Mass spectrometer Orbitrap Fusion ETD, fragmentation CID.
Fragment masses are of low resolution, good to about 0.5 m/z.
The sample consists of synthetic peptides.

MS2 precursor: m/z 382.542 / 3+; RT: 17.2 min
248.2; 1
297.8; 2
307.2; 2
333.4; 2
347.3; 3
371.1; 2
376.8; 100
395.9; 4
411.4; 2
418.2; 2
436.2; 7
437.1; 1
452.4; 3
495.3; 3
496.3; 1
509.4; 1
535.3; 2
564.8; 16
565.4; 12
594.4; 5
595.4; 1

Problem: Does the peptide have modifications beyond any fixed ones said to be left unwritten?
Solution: Yes, the following: carbamidomethylation on C8.

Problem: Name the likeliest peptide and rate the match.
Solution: QNLRVVEC[Carbamidomethyl]K
Estimated confidence: near certain

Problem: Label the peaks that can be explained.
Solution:
376.8: parent-H2O³⁺
395.9: y6²⁺
436.2: y3
437.1: y3 13C
452.4: y7²⁺
495.3: b4-NH3
496.3: b4-NH3 13C
594.4: b5-NH3
595.4: b5-NH3 13C

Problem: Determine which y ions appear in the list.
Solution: y3, y6 and y7.

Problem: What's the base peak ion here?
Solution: The signal at m/z 376.8 corresponds to parent-H2O³⁺, namely the whole peptide after loss of water.

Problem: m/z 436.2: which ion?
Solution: The signal at m/z 436.2 is annotated y3: the last 3 residues (ECK), charge 1+.